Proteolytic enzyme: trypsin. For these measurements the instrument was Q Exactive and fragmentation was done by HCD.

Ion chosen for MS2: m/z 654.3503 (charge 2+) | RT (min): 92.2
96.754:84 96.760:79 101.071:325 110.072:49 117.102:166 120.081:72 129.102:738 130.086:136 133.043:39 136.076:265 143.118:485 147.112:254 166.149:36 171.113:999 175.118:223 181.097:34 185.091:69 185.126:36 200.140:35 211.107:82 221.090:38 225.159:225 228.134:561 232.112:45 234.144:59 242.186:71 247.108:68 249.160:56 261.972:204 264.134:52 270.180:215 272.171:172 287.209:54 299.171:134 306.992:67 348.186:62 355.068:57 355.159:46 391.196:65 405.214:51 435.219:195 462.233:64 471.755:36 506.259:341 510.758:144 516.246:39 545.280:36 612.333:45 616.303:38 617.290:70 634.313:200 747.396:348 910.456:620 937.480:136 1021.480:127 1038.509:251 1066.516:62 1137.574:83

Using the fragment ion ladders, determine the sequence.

The neutral mass is 1306.686 Da for the 2+ precursor at m/z 654.3503.

y series, C-terminal end first, starting from the mass of water plus a proton (19.018):
y1 147.112: +128.094 = K
y2 234.144: +87.032 = S
y3 348.186: +114.042 = N
y4 435.219: +87.033 = S
y5 506.259: +71.040 = A
y6 634.313: +128.054 = Q
y7 747.396: +113.083 = L/I
y8 910.456: +163.060 = Y
y9 1038.509: +128.053 = Q
y10 1137.574: +99.065 = V
Remainder from the last y ion to MH+: 170.12 = tentatively A + V, or G + L/I, order unknown

b series from the N-terminal end, starting value H+ (1.007):
b2 171.113: +170.106 = tentatively A + V, or G + L/I, order unknown
b3 270.180: +99.067 = V

Reading, N- to C-terminus: [170.106]VQYLQASNSK (unresolved stretches are given as masses). Read L as L or I.

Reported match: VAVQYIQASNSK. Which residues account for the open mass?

VA accounts for the 170.106 gap (calc. 170.106).
The peptide's calculated mass is 1306.688 Da.

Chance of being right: 99%
Identified fragments: y1 = 147.112, y2 = 234.144, y3 = 348.186, y4 = 435.219, y5 = 506.259, y6 = 634.313, y7 = 747.396, y8 = 910.456, y9 = 1038.509, y10 = 1137.574, b2 = 171.113, b3 = 270.180, y1-H2O = 129.102, y1-NH3 = 130.086, y6-H2O = 616.303, y6-NH3 = 617.290, y9-NH3 = 1021.480, y9-H2O^2 = 510.758, a2 = 143.118, a3 = 242.186, int VQ-CO = 200.140, int VQ = 228.134, int AVQ = 299.171, int VQY = 391.196, int QYI = 405.214, int AVQY = 462.233, immonium Q = 101.071, immonium Y = 136.076